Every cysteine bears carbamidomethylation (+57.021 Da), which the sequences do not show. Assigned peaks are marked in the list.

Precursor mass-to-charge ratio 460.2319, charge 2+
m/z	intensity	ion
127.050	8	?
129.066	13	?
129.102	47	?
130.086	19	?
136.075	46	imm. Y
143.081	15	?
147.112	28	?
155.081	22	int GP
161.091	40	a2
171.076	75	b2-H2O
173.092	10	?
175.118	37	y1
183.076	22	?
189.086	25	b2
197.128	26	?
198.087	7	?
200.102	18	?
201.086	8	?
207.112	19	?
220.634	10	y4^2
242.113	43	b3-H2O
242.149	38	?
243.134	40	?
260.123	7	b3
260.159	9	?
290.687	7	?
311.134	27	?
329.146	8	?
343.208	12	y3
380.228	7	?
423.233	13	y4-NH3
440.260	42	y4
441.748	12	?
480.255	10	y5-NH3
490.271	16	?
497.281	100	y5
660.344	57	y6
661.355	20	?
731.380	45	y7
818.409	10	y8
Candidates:
1. TSAYGPPAR, 99%
Calculated mass: 918.4559 Da
Mass error: -7.3 ppm
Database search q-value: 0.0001
Protein match: WW domain-binding protein 11 (Wbp11, Q923D5)

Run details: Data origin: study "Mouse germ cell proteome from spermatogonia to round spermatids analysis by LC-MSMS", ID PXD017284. Material from Mus musculus was analysed. Sample details: material: male germ cells; fraction: fraction 2. Digestion enzyme: trypsin. Mass spectrometer Q Exactive HF, fragmentation HCD.